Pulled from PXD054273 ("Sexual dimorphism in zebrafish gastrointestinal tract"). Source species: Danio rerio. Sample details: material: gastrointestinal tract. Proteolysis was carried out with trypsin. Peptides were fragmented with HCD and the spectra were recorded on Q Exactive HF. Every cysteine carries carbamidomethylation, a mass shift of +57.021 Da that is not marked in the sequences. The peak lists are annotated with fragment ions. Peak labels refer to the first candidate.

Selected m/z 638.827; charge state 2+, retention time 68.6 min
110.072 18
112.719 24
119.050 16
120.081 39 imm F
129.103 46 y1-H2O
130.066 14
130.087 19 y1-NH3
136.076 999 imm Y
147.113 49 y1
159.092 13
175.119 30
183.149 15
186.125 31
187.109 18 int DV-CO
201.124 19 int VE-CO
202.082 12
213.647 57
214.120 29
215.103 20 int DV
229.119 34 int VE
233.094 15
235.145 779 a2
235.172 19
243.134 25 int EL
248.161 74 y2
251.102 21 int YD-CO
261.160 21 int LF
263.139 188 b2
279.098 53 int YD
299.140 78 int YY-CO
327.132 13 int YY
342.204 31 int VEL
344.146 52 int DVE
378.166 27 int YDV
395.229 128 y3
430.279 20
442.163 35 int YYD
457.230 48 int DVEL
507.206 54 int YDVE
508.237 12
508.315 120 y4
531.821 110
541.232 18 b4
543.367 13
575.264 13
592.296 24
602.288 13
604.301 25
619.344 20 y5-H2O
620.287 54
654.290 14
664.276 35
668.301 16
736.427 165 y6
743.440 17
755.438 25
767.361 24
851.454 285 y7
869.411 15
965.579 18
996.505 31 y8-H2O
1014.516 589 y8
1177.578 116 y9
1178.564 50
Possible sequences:
1. VYYDVELFTK (prob. 99%)
Formula: C62H89N11O18
Share of listed intensity explained: 84%
Bonds covered: 8 of 9
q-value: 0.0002
Source protein: Thyroxine-binding globulin (serpina7, F8W5C3)
Location: 239-248
Organism: Danio rerio
Observed mass: 1275.639 Da
Stretches of unproven order: V5-E6